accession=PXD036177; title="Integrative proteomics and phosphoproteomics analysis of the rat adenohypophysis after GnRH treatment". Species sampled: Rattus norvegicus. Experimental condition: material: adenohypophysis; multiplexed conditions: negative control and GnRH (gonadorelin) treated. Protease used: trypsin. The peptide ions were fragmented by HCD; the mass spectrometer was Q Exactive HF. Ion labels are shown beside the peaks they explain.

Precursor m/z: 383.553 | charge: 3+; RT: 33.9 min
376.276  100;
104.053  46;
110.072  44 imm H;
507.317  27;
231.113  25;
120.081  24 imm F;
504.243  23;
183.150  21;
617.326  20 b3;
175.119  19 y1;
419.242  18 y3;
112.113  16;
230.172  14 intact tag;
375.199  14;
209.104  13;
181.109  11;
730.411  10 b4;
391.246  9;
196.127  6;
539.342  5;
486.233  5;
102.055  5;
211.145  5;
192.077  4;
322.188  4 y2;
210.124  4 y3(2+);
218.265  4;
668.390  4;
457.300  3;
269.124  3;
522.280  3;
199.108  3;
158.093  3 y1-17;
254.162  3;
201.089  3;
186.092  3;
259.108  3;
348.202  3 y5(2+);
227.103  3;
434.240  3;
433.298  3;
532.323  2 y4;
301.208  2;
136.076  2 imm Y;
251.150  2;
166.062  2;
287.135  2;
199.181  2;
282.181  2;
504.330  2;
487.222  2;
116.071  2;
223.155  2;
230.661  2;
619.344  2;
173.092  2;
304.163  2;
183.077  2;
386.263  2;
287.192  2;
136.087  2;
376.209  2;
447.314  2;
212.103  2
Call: [TMT6plex]-SHYLPFR (0.95)
Modified residues: a TMT 6/10/11-plex tag on the N-terminus
Theoretical neutral mass: 1147.6341 Da
Intensity explained: 29%
Cleavages seen: 5 of 6
Precursor neutral mass: 1147.637 Da
Order not shown by the fragments: S1-H2